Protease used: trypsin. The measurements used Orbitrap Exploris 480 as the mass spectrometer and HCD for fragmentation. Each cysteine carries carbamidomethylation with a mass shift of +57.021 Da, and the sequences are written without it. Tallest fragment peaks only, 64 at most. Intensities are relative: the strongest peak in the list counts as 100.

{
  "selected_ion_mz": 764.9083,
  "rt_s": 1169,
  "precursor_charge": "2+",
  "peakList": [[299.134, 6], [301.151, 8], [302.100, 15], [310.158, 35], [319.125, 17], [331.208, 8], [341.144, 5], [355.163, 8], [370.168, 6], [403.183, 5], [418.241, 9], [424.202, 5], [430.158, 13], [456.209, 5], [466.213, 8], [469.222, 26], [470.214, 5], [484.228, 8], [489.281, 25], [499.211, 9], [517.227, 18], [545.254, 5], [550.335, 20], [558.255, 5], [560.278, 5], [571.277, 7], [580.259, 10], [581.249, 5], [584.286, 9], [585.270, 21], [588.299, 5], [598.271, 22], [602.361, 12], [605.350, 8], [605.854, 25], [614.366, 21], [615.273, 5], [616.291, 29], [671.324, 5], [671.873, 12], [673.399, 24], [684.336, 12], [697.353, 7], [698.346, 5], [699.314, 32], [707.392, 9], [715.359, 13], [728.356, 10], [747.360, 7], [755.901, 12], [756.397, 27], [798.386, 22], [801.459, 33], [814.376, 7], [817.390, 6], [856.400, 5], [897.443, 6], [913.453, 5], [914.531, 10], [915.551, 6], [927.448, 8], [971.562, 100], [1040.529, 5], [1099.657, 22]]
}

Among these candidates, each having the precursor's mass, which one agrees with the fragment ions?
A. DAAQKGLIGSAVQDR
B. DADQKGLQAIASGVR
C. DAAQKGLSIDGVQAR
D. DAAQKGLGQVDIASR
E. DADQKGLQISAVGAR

B; DADQKGLQAIASGVR. b and y ions matched to peaks: 4 for A, 21 for B, 3 for C, 3 for D and 15 for E.

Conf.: secure
Matched peaks: b3 = 302.10; y3 = 331.21; y4 = 418.24; b4 = 430.16; y5 = 489.28; y11++ = 550.34; b5 = 558.26; y6 = 602.36; y12-H2O++ = 605.35; y12-NH3++ = 605.85; y12++ = 614.37; b6 = 615.27; y13++ = 671.87; y7 = 673.40; y14++ = 707.39; b7 = 728.36; p-H2O++ = 755.90; p-NH3++ = 756.40; y8 = 801.46; b8 = 856.40; y9 = 914.53; b9 = 927.45; y10 = 971.56; b10 = 1040.53; y11 = 1099.66